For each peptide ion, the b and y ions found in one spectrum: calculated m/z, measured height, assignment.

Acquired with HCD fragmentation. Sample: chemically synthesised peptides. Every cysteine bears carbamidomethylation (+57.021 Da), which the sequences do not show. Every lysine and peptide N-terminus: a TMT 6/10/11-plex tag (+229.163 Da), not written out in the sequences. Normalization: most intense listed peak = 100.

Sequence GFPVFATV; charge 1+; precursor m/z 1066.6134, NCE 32
219.134 6 y2
287.192 36 b1
434.260 100 b2
437.239 2 y4
531.313 15 b3
630.381 40 b4
633.361 7 y6
777.450 20 b5
848.487 10 b6
949.534 2 b7

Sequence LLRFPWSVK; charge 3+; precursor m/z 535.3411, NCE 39
238.176 1 y2^2+
306.723 90 b3^2+
343.254 23 b1
374.731 1 y4^2+
376.276 69 y1
380.258 15 b4^2+
423.258 15 y5^2+
428.784 6 b5^2+
456.338 15 b2
475.344 39 y2
496.792 5 y6^2+
521.824 10 b6^2+
562.376 100 y3
565.340 13 b7^2+
574.843 5 y7^2+
612.439 5 b3
614.874 8 b8^2+
631.385 13 y8^2+
748.456 22 y4
759.508 2 b4
845.508 25 y5
992.577 5 y6
1042.640 2 b6
1129.672 2 b7
1228.740 1 b8

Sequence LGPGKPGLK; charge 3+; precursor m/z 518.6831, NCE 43
322.221 2 y4^2+
343.254 34 b1
376.276 26 y1
400.276 21 b2
456.308 17 b5^2+
489.360 4 y2
497.328 2 b3
500.850 5 y5^2+
529.360 2 y6^2+
533.345 3 b7^2+
546.381 13 y3
554.350 6 b4
577.887 17 y7^2+
589.887 3 b8^2+
606.397 38 y8^2+
643.434 100 y4
911.608 2 b5

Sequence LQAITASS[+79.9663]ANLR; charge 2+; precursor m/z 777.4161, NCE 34
175.119 73 y1
288.203 17 y2
343.254 100 b1
402.246 6 y3
471.313 72 b2
473.283 27 y4
542.350 68 b3
655.434 46 b4
756.482 31 b5
827.519 37 b6

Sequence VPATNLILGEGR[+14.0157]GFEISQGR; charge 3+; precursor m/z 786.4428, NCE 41
175.119 29 y1
232.140 9 y2
329.239 100 b1
360.199 5 y3
426.291 2 b2
447.231 16 y4
497.328 9 b3
532.286 2 y9^2+
560.315 24 y5
560.797 31 y10^2+
598.376 12 b4
625.318 2 y11^2+
653.829 5 y12^2+
689.358 6 y6
710.371 7 y13^2+
712.419 57 b5
766.913 6 y14^2+
823.455 3 y15^2+
825.503 26 b6
836.426 6 y7
880.476 5 y16^2+
893.448 27 y8
899.507 5 b15^2+
931.000 5 y17^2+
938.587 7 b7
966.518 6 y18^2+
1015.045 68 y19^2+
1051.671 2 b8
1063.594 1 b18^2+
1092.105 4 b19^2+
1120.586 2 y10

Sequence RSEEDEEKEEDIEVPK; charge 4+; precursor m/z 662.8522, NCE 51
193.639 4 b1^2+
237.168 10 y2^2+
301.677 7 b3^2+
366.198 8 b4^2+
376.276 69 y1
386.271 10 b1
423.711 36 b5^2+
473.328 100 y2
487.924 3 b8^3+
488.233 5 b6^2+
530.939 4 b9^3+
552.754 5 b7^2+
572.397 4 y3
573.953 3 b10^3+
602.346 5 b3
612.295 7 b11^3+
701.440 1 y4
731.389 17 b4
795.904 3 b9^2+
846.415 31 b5
860.426 9 b10^2+
917.939 10 b11^2+
975.458 6 b6
1104.501 10 b7

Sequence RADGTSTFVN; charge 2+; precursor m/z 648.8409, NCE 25
133.061 3 y1
232.129 5 y2
379.198 2 y3
386.271 1 b1
409.222 1 b6^2+
459.746 6 b7^2+
533.280 48 b8^2+
572.335 11 b3
582.814 100 b9^2+
725.346 2 y7
918.484 3 b7
1065.553 6 b8
1164.621 1 b9

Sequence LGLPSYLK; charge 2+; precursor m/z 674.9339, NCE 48
343.254 41 b1
376.276 37 y1
400.276 100 b2
489.360 16 y2
513.360 27 b3
610.413 1 b4
652.423 7 y3
697.445 6 b5
739.455 5 y4
836.508 15 y5
860.508 2 b6
1006.613 1 y7

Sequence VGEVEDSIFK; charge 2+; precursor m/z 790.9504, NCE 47
329.239 64 b1
376.276 58 y1
386.260 48 b2
515.303 100 b3
523.344 41 y2
614.371 18 b4
636.428 5 y3
723.460 14 y4
743.414 15 b5
838.487 3 y5
858.441 50 b6
945.473 13 b7
967.530 3 y6
1058.557 3 b8

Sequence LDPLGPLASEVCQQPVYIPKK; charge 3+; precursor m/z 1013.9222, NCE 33
343.254 11 b1
376.276 14 y1
415.797 35 y3^2+
458.281 96 b2
472.339 13 y4^2+
553.871 15 y5^2+
651.931 77 y7^2+
668.418 27 b4
715.960 8 y8^2+
725.440 27 b5
733.534 3 y2
779.990 4 y9^2+
830.586 100 y3
860.005 7 y10^2+
909.539 4 y11^2+
935.576 14 b7
943.670 20 y4
1006.613 23 b8
1017.577 3 y13^2+
1093.646 7 b9
1106.734 14 y5
1158.163 1 y16^2+
1186.674 3 y17^2+
1205.802 4 y6
1222.688 17 b10
1291.743 11 y19^2+
1302.855 46 y7
1321.756 18 b11
1430.914 4 y8
1481.787 6 b12
1558.972 1 y9
1609.846 3 b13
1737.904 6 b14

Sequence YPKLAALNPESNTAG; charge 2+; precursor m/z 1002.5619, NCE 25
248.124 2 y3
362.167 2 y4
393.234 29 b1
449.199 4 y5
608.397 11 b7^2+
665.418 51 b8^2+
675.294 54 y7
713.945 4 b9^2+
778.466 54 b10^2+
789.337 12 y8
806.449 6 y14^2+
821.982 34 b11^2+
847.544 5 b3
879.004 61 b12^2+
902.421 2 y9
929.527 100 b13^2+
960.628 8 b4
965.046 95 b14^2+
973.458 3 y10
1031.665 12 b5
1044.496 2 y11
1102.703 10 b6
1215.786 19 b7
1329.829 42 b8
1555.925 3 b10
1611.890 8 y14
1642.957 2 b11

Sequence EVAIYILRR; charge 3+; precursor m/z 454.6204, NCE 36
175.119 88 y1
222.656 3 y3^2+
279.198 7 y4^2+
331.220 11 y2
359.213 24 b1
360.729 8 y5^2+
417.271 3 y6^2+
444.304 10 y3
452.790 2 y7^2+
458.281 47 b2
502.324 8 y8^2+
529.318 100 b3
557.388 9 y4
594.371 3 b8^2+
642.402 41 b4
720.452 6 y5
805.466 12 b5
833.536 2 y6
904.573 1 y7
918.550 2 b6
1031.634 2 b7

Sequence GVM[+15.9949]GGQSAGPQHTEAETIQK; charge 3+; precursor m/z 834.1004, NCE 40
287.192 29 b1
376.276 100 y1
386.260 37 b2
504.334 93 y2
533.295 14 b3
617.418 33 y3
647.338 20 b5
718.466 48 y4
775.397 22 b6
847.509 24 y5
862.429 16 b7
918.546 42 y6
927.481 31 y15^2+
933.466 24 b8
990.488 44 b9
1047.588 38 y7
1148.636 45 y8
1215.599 19 b11

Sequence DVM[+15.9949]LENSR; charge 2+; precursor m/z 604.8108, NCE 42
175.119 64 y1
262.151 16 y2
345.197 100 b1
376.194 44 y3
444.266 42 b2
505.237 7 y4
591.301 12 b3
618.321 10 y5
704.385 3 b4
833.428 1 b5
947.471 1 b6